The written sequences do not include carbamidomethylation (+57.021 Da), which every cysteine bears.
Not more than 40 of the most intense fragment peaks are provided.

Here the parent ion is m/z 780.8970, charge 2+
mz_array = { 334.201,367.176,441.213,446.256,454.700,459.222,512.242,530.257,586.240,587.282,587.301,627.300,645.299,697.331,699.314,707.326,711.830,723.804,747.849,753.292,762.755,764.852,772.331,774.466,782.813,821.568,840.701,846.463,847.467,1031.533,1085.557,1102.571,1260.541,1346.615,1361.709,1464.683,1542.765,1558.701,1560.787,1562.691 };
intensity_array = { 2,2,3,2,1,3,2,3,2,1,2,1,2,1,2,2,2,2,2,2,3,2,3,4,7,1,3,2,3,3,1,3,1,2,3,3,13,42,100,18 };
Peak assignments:
446.26,y4
846.46,y7 +GK(hib)E
1031.53,y9 +GQ
1102.57,y10 +A
587.30,y11++ +A
1361.71,y13 +TS
459.22,b5
530.26,b6 +A
587.28,b7 +G
1085.56,y10-NH3
441.21,b5-H2O
512.24,b6-H2O
697.33,b8-H2O
1560.79,prec
Assignment: AQTSAAGQGK(hib)EEAVK, probability 0.35; other, probability 0.65

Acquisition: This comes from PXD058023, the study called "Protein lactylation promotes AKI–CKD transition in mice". The biological source of the sample is Mus musculus. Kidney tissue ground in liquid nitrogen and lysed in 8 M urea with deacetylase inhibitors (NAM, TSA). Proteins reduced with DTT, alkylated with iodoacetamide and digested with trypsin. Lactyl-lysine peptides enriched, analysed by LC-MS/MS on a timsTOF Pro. Conditions of this sample: material: kidney. enzyme=trypsin. Instrument: timsTOF Pro. Note that fragments of known charge are reported as if singly charged.